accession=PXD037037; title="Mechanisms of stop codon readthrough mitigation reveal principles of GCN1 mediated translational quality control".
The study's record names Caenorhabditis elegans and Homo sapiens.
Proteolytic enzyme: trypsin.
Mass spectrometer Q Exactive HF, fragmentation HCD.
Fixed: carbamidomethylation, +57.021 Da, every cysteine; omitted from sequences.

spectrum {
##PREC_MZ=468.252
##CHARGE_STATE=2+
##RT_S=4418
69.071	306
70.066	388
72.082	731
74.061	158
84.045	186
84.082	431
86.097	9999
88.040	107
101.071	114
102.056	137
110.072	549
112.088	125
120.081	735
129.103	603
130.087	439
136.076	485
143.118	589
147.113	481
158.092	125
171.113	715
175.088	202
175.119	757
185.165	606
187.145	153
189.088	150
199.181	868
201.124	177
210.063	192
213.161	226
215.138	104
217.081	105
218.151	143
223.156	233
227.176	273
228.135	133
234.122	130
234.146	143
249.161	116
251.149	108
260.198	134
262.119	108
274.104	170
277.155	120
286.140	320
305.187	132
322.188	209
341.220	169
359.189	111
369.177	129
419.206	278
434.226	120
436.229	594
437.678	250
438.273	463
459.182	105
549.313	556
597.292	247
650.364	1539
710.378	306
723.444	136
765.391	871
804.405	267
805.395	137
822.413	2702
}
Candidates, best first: {"IGDTINFR": 0.99}
Mods: none | Elemental formula: C41H66N12O13 | Cleavages seen: 7 of 7 | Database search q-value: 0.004 | Source protein: NADH-cytochrome b5 reductase (hpo-19, O16521) | Position in protein: 144-151 | Neutral mass: 934.489 Da
Matched peaks: 74.061 T immonium, 86.097 L/I immonium, 88.040 D immonium, 112.088 R-NH3 immonium, 120.081 F immonium, 143.118 a2, 158.092 y1-NH3, 171.113 b2, 175.119 y1, 187.145 int TI-CO, 189.088 int DT-CO, 215.138 int TI, 217.081 int DT, 228.135 int IN, 234.122 int NF-CO, 262.119 int NF, 274.104 int GDT, 286.140 b3, 322.188 y2, 369.177 b4-H2O, 419.206 y3-NH3, 436.229 y3, 549.313 y4, 597.292 b6-NH3, 650.364 y5, 765.391 y6, 804.405 y7-H2O, 822.413 y7